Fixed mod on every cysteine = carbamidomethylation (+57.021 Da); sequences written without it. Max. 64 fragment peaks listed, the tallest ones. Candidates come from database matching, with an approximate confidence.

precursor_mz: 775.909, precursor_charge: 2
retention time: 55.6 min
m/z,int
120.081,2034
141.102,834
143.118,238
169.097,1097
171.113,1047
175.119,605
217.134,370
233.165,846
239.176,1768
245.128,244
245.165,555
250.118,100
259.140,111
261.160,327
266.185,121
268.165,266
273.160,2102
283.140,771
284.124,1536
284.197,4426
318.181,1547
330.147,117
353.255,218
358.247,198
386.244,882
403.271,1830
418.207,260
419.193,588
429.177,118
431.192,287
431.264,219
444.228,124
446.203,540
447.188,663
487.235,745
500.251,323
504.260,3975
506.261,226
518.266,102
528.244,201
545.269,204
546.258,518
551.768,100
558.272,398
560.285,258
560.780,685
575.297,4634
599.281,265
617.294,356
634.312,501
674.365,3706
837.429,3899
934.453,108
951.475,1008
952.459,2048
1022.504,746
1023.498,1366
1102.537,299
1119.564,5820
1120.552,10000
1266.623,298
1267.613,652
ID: LGLFPAN[+0.9840]YVAPMTR - 0.99
Modifications: deamidation on N7; Chemical formula: C72H111N17O19S; Share of listed intensity explained: 75%; Bond coverage: 10 of 13; Taxon: Homo sapiens
Peaks accounted for:
175.12 y1+
504.26 y4+
575.30 y5+
674.37 y6+
837.43 y7+
952.46 y8+
1023.50 y9+
1120.55 y10+
560.78 y10++
1267.61 y11+
634.31 y11++
171.11 b2+
284.20 b3+
431.26 b4+
259.14 y2-NH3+
487.24 y4-NH3+
558.27 y5-NH3+
934.45 y8-H2O+
1102.54 y10-H2O+
551.77 y10-H2O++
266.19 b3-H2O+
143.12 a2+
403.27 a4+
141.10 internal PA-CO
169.10 internal PA
217.13 internal FP-CO
233.17 internal LF-CO
245.13 internal FP
261.16 internal LF
268.17 internal VAP
284.12 internal PAN[+0.9840]
318.18 internal GLF
330.15 internal PMT
431.19 internal FPAN[+0.9840]
447.19 internal PAN[+0.9840]Y
546.26 internal PAN[+0.9840]YV
617.29 internal PAN[+0.9840]YVA
120.08 imm F

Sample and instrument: The sample comes from Homo sapiens. Digestion was done with trypsin. Dissociation method: HCD.